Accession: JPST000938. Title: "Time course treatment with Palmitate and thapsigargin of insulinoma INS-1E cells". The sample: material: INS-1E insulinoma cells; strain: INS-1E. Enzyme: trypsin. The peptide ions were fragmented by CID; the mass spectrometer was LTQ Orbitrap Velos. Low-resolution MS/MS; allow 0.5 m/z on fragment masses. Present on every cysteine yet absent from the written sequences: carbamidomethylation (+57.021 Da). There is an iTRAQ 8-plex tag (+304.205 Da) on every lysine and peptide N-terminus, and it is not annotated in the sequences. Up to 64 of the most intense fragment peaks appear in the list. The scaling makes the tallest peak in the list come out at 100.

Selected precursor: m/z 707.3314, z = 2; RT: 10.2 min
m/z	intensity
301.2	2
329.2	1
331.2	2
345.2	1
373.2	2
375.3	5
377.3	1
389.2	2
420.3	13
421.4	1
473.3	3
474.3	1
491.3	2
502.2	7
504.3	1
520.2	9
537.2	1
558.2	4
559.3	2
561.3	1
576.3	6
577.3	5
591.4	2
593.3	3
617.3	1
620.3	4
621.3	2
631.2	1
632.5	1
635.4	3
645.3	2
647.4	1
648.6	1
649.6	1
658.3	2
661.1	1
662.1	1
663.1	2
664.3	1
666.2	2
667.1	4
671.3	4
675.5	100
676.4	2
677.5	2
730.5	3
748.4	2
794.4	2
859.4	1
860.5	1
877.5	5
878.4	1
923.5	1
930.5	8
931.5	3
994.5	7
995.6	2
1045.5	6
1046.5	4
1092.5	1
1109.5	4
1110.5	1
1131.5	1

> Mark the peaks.
420.3 is b(1), 421.4 is b(1) iso1, 473.3 is b(2)-H2O, 474.3 is b(2)-H2O iso1, 491.3 is b(2), 520.2 is y(4)-NH3, 620.3 is b(3), 621.3 is b(3) iso1, 666.2 is y(5), 730.5 is b(4)-H2O, 748.4 is b(4), 877.5 is b(5), 878.4 is b(5) iso1, 994.5 is y(8), 995.6 is y(8) iso1

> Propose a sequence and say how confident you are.
DAEQESQM(ox)R (prob. 99%)

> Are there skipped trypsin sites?
No, none.

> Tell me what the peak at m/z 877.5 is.
m/z 877.5: b(5), the first 5 residues (DAEQE), charge 1+.

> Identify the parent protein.
Guided entry of tail-anchored proteins factor 1 (Get1, Q6P6S5, Rattus norvegicus), residues 42 to 50.